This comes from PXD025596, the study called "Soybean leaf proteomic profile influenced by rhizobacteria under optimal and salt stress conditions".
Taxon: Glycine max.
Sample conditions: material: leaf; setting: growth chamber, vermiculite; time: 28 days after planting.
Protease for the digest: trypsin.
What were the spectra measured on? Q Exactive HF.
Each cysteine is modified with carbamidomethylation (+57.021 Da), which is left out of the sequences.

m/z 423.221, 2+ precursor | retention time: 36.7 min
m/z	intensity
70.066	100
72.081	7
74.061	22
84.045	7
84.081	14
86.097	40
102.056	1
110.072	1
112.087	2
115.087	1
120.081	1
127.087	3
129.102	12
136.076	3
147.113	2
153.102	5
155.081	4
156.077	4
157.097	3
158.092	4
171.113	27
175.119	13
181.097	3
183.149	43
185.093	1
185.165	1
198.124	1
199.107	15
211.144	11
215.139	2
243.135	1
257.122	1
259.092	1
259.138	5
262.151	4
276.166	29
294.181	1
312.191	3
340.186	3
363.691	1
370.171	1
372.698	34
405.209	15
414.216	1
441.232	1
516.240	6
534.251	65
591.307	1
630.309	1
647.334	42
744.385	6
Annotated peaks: 70.066: immonium P, 74.061: a1, 84.045: immonium E-H2O, 86.097: immonium L/I, 102.056: immonium E, 112.087: immonium R-NH3, 158.092: y1-NH3, 171.113: a2, 175.119: y1, 181.097: b2-H2O, 183.149: PI-CO internal, 199.107: b2, 211.144: PI internal, 215.139: IE-CO internal, 243.135: IE internal, 259.092: EE internal, 259.138: y2-NH3, 276.166: y2, 294.181: b3-H2O, 312.191: b3, 340.186: PIE internal, 363.691: y6-H2O^2, 372.698: y6^2, 405.209: y3, 414.216: p-H2O^2, 441.232: b4, 516.240: y4-H2O, 534.251: y4, 630.309: y5-NH3, 647.334: y5, 744.385: y6
Interpretation: TPIEETR, probability 99%
Mods: none; Theoretical neutral mass: 844.4290 Da; Explained intensity: 87%; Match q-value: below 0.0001; Precursor neutral mass: 844.427 Da; Residues whose order the peaks leave open: none